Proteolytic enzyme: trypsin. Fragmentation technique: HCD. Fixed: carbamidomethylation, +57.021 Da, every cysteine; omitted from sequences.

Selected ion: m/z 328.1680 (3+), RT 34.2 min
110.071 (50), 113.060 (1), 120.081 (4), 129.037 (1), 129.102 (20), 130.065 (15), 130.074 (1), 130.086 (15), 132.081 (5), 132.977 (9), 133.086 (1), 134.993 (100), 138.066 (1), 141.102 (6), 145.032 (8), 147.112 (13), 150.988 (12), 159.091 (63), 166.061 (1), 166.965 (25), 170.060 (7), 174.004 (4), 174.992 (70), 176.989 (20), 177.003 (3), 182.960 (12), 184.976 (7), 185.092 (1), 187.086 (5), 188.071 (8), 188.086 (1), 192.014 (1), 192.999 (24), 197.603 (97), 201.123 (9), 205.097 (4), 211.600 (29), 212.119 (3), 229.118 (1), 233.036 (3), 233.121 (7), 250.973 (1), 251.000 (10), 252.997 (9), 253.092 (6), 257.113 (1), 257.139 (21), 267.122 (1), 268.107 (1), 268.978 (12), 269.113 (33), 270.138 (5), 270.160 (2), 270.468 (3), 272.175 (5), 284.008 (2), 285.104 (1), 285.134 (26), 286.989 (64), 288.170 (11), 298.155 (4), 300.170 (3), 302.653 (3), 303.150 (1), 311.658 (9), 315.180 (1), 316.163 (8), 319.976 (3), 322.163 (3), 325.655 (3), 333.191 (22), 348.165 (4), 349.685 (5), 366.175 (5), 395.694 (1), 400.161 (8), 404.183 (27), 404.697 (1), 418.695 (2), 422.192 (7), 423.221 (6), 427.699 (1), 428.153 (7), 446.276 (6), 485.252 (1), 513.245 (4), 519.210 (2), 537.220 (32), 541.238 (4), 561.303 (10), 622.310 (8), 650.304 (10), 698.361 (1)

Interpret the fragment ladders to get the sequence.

Since the precursor at m/z 328.1680 has charge 3+, its neutral mass is 981.482 Da.

Stepping through the y ions from the C-terminus, beginning from water plus a proton (19.018):
y1 147.112: +128.094 = K
y2 333.191: +186.079 = W
y3 446.276: +113.085 = L/I
y4 561.303: +115.027 = D
y5 698.361: +137.058 = H
Last y -> MH+ (whole peptide): 284.13 = possibly F + H (order not shown)

The b ladder begins at 1.007 (a proton) and is read from the N-terminus:
b2 285.134: +284.127 = possibly F + H (order not shown)
b3 422.192: +137.058 = H
b4 537.220: +115.028 = D
b5 650.304: +113.084 = L/I
What remains between the final b ion and the whole peptide (MH+, less water)? 314.17 = possibly K + W (order not shown)

Result: [284.127]HDLWK, incomplete where a mass is shown. Read L as L or I.

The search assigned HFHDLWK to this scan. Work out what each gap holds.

HF weighs 284.127, for the gap of 284.127.
Whole peptide: calculated 981.482 Da, measured 981.482.

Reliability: 99%
Peak assignments: 110.071 = H immonium, 120.081 = F immonium, 129.102 = y1-H2O+, 130.086 = y1-NH3+, 147.112 = y1+, 159.091 = W immonium, 211.600 = b3++, 257.139 = a2+, 267.122 = b2-H2O+, 269.113 = b4++, 285.134 = b2+, 315.180 = y2-H2O+, 316.163 = y2-NH3+, 322.163 = prec-H2O+++, 325.655 = b5++, 333.191 = y2+, 349.685 = y5++, 366.175 = HDL internal, 400.161 = FHD internal, 404.183 = b3-H2O+, 418.695 = b6++, 422.192 = b3+, 423.221 = y6++, 446.276 = y3+, 513.245 = FHDL internal, 519.210 = b4-H2O+, 537.220 = b4+, 561.303 = y4+, 622.310 = a5+, 650.304 = b5+, 698.361 = y5+